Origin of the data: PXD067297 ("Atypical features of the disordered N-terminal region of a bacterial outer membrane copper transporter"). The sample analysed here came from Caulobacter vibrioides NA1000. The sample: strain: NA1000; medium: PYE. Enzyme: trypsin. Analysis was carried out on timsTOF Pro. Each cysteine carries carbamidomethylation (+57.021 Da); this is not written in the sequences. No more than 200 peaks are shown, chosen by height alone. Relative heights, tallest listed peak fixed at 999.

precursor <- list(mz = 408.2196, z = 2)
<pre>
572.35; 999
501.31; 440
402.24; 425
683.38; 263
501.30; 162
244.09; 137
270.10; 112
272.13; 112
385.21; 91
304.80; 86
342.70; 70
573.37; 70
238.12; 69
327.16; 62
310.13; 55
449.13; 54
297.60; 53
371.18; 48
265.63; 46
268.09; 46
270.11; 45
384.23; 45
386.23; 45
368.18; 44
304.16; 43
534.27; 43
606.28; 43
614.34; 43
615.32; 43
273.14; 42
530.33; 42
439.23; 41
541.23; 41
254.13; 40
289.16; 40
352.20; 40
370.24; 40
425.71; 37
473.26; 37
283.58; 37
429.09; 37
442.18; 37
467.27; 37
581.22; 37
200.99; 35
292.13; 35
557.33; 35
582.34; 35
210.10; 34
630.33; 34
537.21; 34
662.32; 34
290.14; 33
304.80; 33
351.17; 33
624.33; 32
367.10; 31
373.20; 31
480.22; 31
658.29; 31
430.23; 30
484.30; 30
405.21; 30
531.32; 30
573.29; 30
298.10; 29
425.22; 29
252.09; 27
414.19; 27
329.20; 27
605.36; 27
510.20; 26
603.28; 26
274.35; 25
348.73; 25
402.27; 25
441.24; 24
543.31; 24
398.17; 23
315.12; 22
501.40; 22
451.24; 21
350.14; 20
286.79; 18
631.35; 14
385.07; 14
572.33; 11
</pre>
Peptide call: DQAVINR (90%)
Elemental formula: C33H58N12O12; Calculated mass: 814.4297 Da; Precursor mass error: -6.2 ppm; Matched intensity: 48%; From protein: Dihydroorotate dehydrogenase (quinone) (CCNA_00562, A0A0H3C744); Protein positions: 104-110; Stretches of unproven order: D1-Q2, N6-R7
Assigned peaks: y2 = 289.16, y3 = 402.24, y4 = 501.31, y5 = 572.35, b2 = 244.09, b3 = 315.12, b4 = 414.19, y2-17 = 272.13, y3-18 = 384.23, y3-17 = 385.21, y6-17 = 683.38, b3-17 = 298.10, y2-17 iso1 = 273.14